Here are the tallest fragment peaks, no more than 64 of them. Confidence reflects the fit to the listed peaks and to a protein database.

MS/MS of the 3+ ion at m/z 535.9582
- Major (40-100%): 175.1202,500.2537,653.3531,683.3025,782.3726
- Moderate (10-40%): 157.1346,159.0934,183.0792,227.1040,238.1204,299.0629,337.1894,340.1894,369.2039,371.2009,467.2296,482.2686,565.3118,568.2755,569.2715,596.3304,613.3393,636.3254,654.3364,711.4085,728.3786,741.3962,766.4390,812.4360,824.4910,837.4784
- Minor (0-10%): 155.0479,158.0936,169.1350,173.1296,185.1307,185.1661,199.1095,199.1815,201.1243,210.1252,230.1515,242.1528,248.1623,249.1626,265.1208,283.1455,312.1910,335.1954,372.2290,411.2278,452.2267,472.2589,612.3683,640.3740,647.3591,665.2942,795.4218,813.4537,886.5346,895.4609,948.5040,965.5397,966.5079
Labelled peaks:
ion	m/z
y1+	175.12
y3+	467.23
y4+	568.28
y5+	683.30
y6+	782.37
y7+	895.46
y8+	966.51
b2+	230.15
b6+	640.37
b7+	711.41
b8+	824.49
y1-NH3+	158.09
y5-H2O+	665.29
int PEI	340.19
int PEIA	411.23
Suggested sequence: TKPEIAAIVDTYER
Chance of being right: 0.99
Competing matches: -
Modifications: none
Molecular formula: C71H116N18O24
Calculated monoisotopic mass: 1604.8410 Da
Error: +7.3 ppm
Intensity explained: 30%
Backbone bonds with an ion: 8 of 13
Protein match: Annexin (778459, Q2F5T7)
Measured neutral mass: 1604.853 Da
Order not shown by the fragments: T1-K2, P3-A6, Y12-E13

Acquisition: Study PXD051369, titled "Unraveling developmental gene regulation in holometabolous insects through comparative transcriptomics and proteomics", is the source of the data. Biological source: Bombyx mori. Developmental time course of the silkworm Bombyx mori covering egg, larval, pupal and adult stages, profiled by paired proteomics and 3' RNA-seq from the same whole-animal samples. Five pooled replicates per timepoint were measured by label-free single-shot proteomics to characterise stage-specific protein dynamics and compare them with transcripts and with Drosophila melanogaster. Experimental condition: material: whole animal; time: egg, freshly laid (white); stage: egg. Digestion of the proteins employed trypsin. These are HCD spectra acquired on Orbitrap Exploris 480.